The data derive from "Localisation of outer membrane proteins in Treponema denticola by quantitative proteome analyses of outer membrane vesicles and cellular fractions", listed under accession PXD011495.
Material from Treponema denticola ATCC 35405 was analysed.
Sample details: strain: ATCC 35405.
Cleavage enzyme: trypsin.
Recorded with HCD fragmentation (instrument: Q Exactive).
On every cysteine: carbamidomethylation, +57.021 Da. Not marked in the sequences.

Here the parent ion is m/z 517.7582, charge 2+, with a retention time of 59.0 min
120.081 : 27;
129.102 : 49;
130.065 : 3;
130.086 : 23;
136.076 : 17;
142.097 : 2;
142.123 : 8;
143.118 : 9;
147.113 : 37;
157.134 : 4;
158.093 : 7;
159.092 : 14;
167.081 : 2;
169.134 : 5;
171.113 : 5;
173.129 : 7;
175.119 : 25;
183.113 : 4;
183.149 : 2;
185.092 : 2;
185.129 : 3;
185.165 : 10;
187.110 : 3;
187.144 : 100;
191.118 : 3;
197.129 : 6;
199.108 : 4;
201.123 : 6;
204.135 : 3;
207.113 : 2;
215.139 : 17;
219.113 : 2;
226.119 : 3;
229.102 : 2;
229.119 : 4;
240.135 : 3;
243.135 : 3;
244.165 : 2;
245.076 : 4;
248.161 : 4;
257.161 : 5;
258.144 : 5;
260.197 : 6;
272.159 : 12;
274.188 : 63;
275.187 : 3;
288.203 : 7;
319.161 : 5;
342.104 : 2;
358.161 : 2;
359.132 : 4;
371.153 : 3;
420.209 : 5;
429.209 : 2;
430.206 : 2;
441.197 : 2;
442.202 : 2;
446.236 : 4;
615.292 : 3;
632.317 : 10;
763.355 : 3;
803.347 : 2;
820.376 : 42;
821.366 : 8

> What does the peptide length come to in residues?
It has 9 residues.

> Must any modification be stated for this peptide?
No reportable modification.

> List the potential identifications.
TIGMWGDVR (firm)

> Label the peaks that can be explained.
143.118 (internal-IG-CO); 158.093 (y1-NH3); 159.092 (W immonium); 171.113 (internal-IG); 175.119 (y1); 187.144 (a2); 197.129 (b2-H2O); 215.139 (b2); 244.165 (a3); 257.161 (y2-NH3); 272.159 (b3); 274.188 (y2); 429.209 (y4-NH3); 446.236 (y4); 615.292 (y5-NH3); 632.317 (y5); 763.355 (y6); 803.347 (y7-NH3); 820.376 (y7)

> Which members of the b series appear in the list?
b2 and b3.

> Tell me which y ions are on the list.
y1, y2, y4, y5, y6 and y7.

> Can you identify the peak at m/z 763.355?
Identity of m/z 763.355: y6 - the last 6 residues (MWGDVR), charge 1+.

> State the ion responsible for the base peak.
m/z 187.144 represents a2, namely the first 2 residues (TI), charge 1+, minus CO.